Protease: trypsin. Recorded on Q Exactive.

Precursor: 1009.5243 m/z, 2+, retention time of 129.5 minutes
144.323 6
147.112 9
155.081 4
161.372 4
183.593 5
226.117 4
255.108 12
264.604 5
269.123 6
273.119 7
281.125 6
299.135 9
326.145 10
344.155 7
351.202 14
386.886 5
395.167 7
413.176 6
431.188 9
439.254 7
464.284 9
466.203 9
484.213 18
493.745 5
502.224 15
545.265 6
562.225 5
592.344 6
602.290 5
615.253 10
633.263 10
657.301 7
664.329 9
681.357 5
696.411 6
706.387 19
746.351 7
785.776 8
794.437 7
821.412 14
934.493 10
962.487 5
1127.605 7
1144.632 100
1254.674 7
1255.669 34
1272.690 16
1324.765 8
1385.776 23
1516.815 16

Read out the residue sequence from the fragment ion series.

Precursor (2+) at m/z 1009.5243: neutral mass 2017.034 Da.

The y ladder begins at 19.018 (water plus a proton) and is read from the C-terminus:
y1 147.112: +128.094 = K
y3 351.202: +204.090 = a gap, perhaps F + G
y4 464.284: +113.082 = L/I
y5 592.344: +128.060 = Q
y6 706.387: +114.043 = N
y7 821.412: +115.025 = D
y8 934.493: +113.081 = L/I
y10 1144.632: +210.139 = a gap, perhaps L/I + P
y11 1272.690: +128.058 = Q
y12 1385.776: +113.086 = L/I
y13 1516.815: +131.039 = M
Last y ion to whole peptide (MH+): 501.23 = an unresolved gap

We read the b series from the N-terminus, starting from a proton (1.007):
b 273.119: +272.112 = an unresolved gap
b 344.155: +71.036 = A
b 431.188: +87.033 = S
b 502.224: +71.036 = A
b 633.263: +131.039 = M
b 746.351: +113.088 = L/I

That gives <272.112>ASAMLQ<210.139>LDNQL<204.090>K; these steps do not settle the rest. Read L as L or I.

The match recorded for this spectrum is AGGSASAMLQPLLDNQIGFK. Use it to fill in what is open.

The gap of 272.112 is AGGS, calculated 272.112.
The gap of 210.139 is PL, calculated 210.137.
The gap of 204.090 is GF, calculated 204.090.
Its calculated mass is 2017.030 Da, and the precursor gives 2017.034.

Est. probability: 99%
Fragment annotation: y1 at 147.112, y3 at 351.202, y4 at 464.284, y5 at 592.344, y6 at 706.387, y7 at 821.412, y8 at 934.493, y10 at 1144.632, y11 at 1272.690, y12 at 1385.776, y13 at 1516.815, y14^2 at 794.437, b4 at 273.119, b5 at 344.155, b6 at 431.188, b7 at 502.224, b8 at 633.263, b9 at 746.351, y10-NH3 at 1127.605, y11-H2O at 1254.674, y11-NH3 at 1255.669, b4-H2O at 255.108, b5-H2O at 326.145, b6-H2O at 413.176, b7-H2O at 484.213, b8-H2O at 615.253, internal QP at 226.117, internal PLLD at 439.254, internal PLLDNQ at 681.357